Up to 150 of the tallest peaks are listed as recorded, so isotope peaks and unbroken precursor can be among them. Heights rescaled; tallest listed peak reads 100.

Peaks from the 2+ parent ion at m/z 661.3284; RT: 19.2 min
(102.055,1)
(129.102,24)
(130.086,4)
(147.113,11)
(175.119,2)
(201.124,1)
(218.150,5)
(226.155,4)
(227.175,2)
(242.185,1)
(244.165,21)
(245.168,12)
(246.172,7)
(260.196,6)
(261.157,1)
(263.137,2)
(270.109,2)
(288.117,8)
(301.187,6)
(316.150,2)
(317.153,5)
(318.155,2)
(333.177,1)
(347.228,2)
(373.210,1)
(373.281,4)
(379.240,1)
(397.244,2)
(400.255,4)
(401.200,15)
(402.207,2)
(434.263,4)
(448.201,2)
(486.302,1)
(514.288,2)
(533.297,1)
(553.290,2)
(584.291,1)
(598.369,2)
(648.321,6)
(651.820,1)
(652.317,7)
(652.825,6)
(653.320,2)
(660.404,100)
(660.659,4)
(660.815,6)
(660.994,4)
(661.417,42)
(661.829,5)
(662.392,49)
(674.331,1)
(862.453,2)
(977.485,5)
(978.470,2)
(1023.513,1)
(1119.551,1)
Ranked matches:
  ESKDTITVDDAK - very high, 99%
Modified residues: none
Formula: C54H92N14O24
Theoretical neutral mass: 1320.6409 Da
Mass error: +1.0 ppm
Matched intensity: 20%
Cleavages seen: 8 of 11
Neutral mass: 1320.642 Da
Annotation: 147.113: y(1), 218.150: y(2), 333.177: y(3), 448.201: y(4), 648.321: y(6), 862.453: y(8), 977.485: y(9), 553.290: y(10)^2, 674.331: b(6), 129.102: y(1)-18, 130.086: y(1)-17, 201.124: y(2)-17, 316.150: y(3)-17, 102.055: a(1), 652.317: prec-18^2, 652.825: prec-18^2 isotope, 653.320: prec-18^2 2nd isotope

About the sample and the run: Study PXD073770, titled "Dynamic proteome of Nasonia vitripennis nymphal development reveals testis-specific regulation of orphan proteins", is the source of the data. Sample species: Nasonia vitripennis. Protease used: trypsin. The instrument in this experiment was Q Exactive HF.